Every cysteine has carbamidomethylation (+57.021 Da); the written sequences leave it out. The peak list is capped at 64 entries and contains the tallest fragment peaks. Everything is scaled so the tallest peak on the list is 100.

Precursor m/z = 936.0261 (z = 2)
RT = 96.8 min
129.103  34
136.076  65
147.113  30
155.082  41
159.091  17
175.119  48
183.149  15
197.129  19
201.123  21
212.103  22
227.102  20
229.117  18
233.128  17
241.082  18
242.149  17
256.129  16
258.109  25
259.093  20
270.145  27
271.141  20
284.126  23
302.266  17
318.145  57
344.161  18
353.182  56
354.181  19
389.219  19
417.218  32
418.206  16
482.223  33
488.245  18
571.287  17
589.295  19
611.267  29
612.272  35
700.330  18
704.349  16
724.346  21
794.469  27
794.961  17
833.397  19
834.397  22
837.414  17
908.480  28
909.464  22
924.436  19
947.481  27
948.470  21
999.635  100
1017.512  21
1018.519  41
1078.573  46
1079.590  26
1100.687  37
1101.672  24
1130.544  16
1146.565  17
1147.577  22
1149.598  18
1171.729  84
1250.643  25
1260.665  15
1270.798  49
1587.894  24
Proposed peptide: GPEPGYVATPIIFLAVAR (0.90)
Modifications: none
Elemental formula: C89H139N21O23
Monoisotopic mass: 1870.0353 Da
Intensity explained: 36%
Backbone bonds with an ion: 7 of 17
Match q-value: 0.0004
Source protein: Saccharopine dehydrogenase (SDH, D7G3A3)
Location: 399-416
Measured neutral mass: 1870.038 Da
Order taken from the database: G1-P2, P4-Y6, P10-A17
Marked peaks: 136.08 Imm-Y; 155.08 b2; 175.12 y1; 242.15 int(AVA); 256.13 a3; 270.15 int(ATP); 284.13 b3; 318.15 int(PGY); 589.30 int(PGYVAT); 700.33 b7; 794.47 y15++; 999.64 y9; 1100.69 y10; 1171.73 y11; 1270.80 y12

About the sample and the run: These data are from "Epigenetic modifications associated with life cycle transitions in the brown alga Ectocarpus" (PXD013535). Source species: Ectocarpus siliculosus. Recorded for this sample: strain: Ec32; material: histones from isolated nuclei; extract: acid-extracted histones, SDS-PAGE gel band, protease digest. The peptides come from proteins digested with trypsin. The instrument was Q Exactive HF-X, and the fragmentation method was HCD.